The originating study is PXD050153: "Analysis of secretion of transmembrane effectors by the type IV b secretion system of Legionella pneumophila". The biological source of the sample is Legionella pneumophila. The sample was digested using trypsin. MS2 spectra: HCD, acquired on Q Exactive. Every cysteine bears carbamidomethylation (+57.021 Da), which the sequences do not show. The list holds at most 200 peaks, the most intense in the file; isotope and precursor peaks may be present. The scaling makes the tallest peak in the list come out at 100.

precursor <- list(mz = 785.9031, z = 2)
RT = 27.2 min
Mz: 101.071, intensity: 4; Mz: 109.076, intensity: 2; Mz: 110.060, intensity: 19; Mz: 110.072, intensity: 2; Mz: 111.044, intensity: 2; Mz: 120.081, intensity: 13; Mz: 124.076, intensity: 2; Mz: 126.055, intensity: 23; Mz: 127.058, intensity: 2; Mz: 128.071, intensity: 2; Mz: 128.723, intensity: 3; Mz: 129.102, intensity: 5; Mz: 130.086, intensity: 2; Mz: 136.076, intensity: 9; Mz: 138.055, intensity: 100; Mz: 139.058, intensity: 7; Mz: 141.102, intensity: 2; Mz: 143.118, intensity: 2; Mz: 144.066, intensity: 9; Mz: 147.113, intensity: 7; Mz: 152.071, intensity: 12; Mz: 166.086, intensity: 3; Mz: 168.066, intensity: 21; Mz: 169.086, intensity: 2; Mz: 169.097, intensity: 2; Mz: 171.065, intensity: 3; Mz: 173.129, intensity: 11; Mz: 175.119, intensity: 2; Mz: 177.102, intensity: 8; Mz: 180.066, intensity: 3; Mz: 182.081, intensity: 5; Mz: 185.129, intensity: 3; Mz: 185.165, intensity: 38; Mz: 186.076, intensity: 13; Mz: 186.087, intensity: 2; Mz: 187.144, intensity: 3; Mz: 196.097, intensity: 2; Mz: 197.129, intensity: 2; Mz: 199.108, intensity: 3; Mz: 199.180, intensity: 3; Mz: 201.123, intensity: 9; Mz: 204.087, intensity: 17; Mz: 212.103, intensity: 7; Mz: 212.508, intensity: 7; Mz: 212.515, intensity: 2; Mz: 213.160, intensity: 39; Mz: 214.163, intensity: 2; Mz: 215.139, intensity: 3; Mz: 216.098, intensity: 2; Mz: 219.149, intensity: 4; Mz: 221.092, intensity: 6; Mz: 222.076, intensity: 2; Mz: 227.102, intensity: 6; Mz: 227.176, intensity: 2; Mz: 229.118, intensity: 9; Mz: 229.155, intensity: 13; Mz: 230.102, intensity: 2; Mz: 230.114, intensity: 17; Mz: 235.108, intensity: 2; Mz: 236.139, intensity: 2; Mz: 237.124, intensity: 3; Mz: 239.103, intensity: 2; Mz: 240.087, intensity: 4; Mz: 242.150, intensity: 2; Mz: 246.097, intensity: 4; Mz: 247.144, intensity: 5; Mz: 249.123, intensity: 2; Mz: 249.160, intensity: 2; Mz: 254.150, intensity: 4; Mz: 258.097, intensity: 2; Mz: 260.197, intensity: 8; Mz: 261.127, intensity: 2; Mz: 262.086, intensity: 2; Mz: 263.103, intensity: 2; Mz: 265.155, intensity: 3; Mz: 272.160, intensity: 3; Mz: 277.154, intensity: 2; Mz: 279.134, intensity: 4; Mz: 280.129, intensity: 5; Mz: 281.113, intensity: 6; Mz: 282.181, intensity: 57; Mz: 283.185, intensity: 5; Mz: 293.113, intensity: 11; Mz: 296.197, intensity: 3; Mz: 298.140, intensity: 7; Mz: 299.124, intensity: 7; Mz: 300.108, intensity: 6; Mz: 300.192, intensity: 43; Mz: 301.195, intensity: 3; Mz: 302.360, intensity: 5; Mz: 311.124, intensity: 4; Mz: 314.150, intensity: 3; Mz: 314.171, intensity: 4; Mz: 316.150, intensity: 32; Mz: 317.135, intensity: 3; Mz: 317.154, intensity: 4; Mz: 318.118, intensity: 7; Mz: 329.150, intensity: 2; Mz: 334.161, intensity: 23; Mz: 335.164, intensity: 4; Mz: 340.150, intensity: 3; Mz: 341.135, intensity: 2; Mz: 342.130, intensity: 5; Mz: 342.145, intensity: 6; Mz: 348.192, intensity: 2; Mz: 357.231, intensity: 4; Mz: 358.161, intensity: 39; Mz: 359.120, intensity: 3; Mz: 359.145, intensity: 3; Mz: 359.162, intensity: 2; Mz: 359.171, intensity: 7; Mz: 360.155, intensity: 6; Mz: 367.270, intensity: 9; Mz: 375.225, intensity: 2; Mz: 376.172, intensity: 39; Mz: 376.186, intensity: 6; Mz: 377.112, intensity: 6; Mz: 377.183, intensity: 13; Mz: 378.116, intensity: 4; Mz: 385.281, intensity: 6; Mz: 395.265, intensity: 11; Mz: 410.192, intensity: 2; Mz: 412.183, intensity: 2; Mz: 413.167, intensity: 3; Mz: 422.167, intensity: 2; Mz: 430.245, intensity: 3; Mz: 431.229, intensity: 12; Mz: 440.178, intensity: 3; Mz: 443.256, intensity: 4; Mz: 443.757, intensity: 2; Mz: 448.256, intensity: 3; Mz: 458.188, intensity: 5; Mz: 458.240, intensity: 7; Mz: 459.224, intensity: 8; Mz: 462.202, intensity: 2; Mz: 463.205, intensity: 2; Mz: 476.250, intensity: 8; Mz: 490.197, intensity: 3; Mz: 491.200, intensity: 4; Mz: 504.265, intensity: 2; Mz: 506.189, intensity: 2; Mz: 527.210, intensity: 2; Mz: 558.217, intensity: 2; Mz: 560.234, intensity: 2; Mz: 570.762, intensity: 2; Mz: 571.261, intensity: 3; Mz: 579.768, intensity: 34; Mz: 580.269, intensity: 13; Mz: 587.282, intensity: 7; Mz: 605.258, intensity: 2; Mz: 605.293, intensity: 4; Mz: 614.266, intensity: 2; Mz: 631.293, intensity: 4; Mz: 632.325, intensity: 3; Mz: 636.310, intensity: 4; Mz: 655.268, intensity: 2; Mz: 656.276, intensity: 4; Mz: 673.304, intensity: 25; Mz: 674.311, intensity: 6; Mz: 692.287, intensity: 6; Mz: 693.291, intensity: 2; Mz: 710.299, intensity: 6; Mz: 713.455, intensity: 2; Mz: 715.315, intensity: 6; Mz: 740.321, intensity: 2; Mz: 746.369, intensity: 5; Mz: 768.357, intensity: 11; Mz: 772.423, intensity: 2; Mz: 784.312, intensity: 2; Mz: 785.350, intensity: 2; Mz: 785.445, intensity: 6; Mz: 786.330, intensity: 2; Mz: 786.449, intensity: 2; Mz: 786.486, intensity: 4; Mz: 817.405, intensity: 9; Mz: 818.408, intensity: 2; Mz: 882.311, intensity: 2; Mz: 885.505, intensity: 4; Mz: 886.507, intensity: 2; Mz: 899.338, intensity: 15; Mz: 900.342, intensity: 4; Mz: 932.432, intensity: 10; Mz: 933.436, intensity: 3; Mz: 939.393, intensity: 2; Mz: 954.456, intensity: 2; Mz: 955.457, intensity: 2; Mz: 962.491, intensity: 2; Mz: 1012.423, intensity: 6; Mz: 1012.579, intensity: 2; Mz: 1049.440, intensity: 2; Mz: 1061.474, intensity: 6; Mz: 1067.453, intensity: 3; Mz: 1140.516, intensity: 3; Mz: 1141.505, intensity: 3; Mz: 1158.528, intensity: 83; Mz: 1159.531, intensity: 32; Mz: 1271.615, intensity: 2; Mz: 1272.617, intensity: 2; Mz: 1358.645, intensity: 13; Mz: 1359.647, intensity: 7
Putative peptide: VLSLPEDANQEDIK [0.99]
Elemental formula: C67H111N17O26 | Precursor error: +1.9 ppm | Explained intensity: 35% | Backbone bonds with an ion: 12 of 13 | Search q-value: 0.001 | Measured neutral mass: 1569.792 Da | Residues whose order the peaks leave open: V1-L2
Ion assignments: 101.071 [imm(Q)] | 129.102 [y1-H2O] | 130.086 [y1-NH3] | 147.113 [y1] | 185.165 [a2] | 213.160 [b2] | 214.163 [b2 M+1] | 260.197 [y2] | 282.181 [b3-H2O] | 283.185 [b3-H2O M+1] | 300.192 [b3] | 301.195 [b3 M+1] | 340.150 [internal EDI-H2O] | 342.130 [internal PED] | 358.161 [internal EDI] | 359.162 [internal EDI M+1] | 375.225 [y3] | 395.265 [b4-H2O] | 413.167 [internal PEDA] | 504.265 [y4] | 527.210 [internal PEDAN] | 570.762 [y10-H2O^2+] | 579.768 [y10^2+] | 580.269 [y10^2+ M+1] | 632.325 [y5] | 636.310 [y11^2+] | 655.268 [internal PEDANQ] | 746.369 [y6] | 817.405 [y7] | 818.408 [y7 M+1] | 932.432 [y8] | 933.436 [y8 M+1] | 1061.474 [y9] | 1140.516 [y10-H2O] | 1141.505 [y10-NH3] | 1158.528 [y10] | 1159.531 [y10 M+1] | 1271.615 [y11] | 1272.617 [y11 M+1] | 1358.645 [y12] | 1359.647 [y12 M+1]